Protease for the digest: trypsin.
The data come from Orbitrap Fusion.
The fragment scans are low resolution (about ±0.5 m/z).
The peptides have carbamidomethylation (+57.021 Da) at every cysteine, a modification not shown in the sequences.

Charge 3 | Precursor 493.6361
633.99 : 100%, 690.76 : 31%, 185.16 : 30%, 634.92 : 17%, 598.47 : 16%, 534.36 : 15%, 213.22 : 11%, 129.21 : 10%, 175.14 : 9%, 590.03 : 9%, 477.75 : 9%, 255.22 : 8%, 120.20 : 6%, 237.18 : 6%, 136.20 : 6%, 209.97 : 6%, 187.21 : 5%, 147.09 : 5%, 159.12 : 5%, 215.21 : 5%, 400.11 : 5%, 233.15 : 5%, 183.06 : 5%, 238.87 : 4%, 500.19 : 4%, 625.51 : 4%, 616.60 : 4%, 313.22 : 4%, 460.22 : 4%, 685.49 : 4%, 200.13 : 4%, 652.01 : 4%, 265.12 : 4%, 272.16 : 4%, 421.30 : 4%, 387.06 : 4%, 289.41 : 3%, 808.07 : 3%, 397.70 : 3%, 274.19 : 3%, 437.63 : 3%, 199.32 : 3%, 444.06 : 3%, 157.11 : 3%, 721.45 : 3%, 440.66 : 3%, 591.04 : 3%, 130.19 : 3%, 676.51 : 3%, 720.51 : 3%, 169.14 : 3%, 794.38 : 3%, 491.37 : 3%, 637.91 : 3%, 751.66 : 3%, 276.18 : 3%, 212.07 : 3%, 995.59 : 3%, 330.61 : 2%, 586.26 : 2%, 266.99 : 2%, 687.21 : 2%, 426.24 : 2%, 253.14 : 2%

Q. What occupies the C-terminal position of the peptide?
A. R (arginine).

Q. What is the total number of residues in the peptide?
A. Residues: 13.

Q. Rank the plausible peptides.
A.
* VLAQLLRVWGAPR (0.99)

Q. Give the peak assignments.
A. 633.99 (y11^2+), 690.76 (y12^2+), 185.16 (a2), 598.47 (y10^2+), 534.36 (y9^2+), 213.22 (b2), 175.14 (y1), 590.03 (y10-NH3^2+), 477.75 (y8^2+), 255.22 (y2-NH3), 159.12 (Imm-W), 400.11 (y4), 685.49 (y6), 272.16 (y2), 421.30 (y7^2+), 586.26 (y5)

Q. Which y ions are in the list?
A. y1, y2, y4, y5, y6, y7, y8, y9, y10, y11 and y12.

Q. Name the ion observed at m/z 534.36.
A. Assignment for m/z 534.36: y9^2+, i.e. the last 9 residues (LLRVWGAPR), charge 2+.

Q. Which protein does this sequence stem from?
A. ProSAAS (PCSK1N, Q9UHG2), residues 105 to 117.